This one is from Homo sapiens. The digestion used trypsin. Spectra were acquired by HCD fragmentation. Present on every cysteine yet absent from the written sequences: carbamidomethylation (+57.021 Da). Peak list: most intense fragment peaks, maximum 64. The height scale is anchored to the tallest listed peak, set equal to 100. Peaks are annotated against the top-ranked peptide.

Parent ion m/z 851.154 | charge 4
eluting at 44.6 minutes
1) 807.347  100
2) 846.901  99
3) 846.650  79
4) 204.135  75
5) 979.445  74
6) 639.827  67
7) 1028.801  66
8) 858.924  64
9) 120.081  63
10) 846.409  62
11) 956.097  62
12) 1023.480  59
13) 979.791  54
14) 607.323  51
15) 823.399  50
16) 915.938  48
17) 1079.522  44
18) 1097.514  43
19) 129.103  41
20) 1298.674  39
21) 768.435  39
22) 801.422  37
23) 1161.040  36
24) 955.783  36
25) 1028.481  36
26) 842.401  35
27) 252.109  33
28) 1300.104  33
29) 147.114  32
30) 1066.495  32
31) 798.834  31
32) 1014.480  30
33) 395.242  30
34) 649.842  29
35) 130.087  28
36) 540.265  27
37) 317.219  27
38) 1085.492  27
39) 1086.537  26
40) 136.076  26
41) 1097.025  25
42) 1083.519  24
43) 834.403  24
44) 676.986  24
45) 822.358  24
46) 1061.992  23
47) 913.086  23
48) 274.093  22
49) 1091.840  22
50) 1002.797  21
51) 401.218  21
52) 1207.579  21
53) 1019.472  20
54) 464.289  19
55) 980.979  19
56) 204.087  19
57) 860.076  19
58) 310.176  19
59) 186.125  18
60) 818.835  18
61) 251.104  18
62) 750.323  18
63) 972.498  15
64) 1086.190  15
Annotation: 147.114 y1, 204.135 y2, 317.219 y3, 464.289 y4, 801.422 y7, 401.218 y7++, 1079.522 y9, 540.265 y9++, 1207.579 y10, 842.401 y14++, 980.979 b17++, 129.103 y1-H2O, 130.087 y1-NH3, 186.125 y2-H2O, 846.650 p-H2O++++, 846.901 p-NH3++++, 120.081 imm. F, 136.076 imm. Y
Peptide call: [Acetyl]-VVRPDSELGERPPEDNQSFQYDHEAFLGK [very likely]
Mods: acetylation on the N-terminus | Chemical formula: C149H221N41O51 | Theoretical neutral mass: 3400.5960 Da | Protein match: Reticulocalbin-1 (RCN1, Q15293) | Residues: 38-66 | Neutral mass: 3400.587 Da | Order not shown by the fragments: V1-D15, N16-Q17, S18-F19, Y21-D22, H23-A25